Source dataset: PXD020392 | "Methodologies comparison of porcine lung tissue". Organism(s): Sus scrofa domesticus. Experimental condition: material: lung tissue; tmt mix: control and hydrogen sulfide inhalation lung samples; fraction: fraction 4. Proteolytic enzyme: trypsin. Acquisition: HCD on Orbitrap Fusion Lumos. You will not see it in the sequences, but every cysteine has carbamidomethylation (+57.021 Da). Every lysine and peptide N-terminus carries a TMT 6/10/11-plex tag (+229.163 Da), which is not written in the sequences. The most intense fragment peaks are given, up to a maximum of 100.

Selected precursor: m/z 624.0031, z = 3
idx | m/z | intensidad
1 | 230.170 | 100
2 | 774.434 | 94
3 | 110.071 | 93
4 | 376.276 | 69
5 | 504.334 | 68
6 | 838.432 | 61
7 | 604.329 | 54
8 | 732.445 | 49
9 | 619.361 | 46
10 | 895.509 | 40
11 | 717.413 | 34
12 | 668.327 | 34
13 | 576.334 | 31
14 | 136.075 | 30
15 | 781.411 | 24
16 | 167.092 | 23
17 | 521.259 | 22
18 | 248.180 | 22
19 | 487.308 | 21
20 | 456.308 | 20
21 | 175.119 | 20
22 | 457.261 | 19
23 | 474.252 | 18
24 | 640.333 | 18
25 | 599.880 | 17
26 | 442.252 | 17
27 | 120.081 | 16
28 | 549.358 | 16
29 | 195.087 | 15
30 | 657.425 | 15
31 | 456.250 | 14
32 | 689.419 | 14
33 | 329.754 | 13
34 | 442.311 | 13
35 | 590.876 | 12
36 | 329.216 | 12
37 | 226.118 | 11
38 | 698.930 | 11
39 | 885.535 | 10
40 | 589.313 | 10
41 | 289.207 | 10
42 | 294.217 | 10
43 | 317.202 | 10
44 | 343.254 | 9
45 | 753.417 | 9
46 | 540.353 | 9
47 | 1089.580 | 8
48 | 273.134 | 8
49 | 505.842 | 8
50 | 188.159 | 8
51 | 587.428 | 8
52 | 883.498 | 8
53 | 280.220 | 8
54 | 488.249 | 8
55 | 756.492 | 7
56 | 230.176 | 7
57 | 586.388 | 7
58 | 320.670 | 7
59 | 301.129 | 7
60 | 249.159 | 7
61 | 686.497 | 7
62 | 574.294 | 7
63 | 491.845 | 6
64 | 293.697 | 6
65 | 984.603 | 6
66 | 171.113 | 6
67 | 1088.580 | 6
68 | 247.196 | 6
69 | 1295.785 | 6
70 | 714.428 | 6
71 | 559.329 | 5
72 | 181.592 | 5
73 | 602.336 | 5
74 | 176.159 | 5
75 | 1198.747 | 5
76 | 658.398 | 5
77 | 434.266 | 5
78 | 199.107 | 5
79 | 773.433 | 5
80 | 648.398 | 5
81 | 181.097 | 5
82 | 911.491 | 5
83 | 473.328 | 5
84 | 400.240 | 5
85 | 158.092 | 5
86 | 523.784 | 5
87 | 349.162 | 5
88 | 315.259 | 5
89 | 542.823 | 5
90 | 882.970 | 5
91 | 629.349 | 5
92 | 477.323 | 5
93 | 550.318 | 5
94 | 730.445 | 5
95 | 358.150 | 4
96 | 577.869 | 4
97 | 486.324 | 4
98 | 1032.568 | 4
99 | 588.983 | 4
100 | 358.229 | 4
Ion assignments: y1 +K (376.276), y2 +Q (504.334), y3 +D (619.361), y4 +L (732.445), y5 +Y (895.509), y6 +H (1032.568), y7 +G (1089.580), b1 +S (317.202), b3 +M[+15.9949]G (521.259), b4 +F (668.327), b5 +I (781.411), b6 +G (838.432), b7²⁺ +H (488.249), y2-H2O (486.324), y2-NH3 (487.308), y3-NH3 (602.336), y4-H2O (714.428), b2-CH4SO (400.240), b3-CH4SO (457.261), b4-CH4SO (604.329), b5-CH4SO (717.413), b6-CH4SO (774.434), b7-CH4SO (911.491), a1 (289.207), a4 (640.333), a5 (753.417), int. GHY (358.150), imm H (110.071), imm F (120.081), imm Y (136.075), intact tag (230.170)
Suggested sequence: SM[+15.9949]GFIGHYLDQK 0.99
PTMs: oxidation on M2
Monoisotopic mass: 1868.9861 Da
Precursor error: +0.8 ppm
Intensity explained: 61%
Source protein: ATP-citrate synthase (ACLY, A0A0B8RW53)
Protein positions: 1066-1077
Measured neutral mass: 1868.987 Da
Order not fixed by the main ion series: M2-G3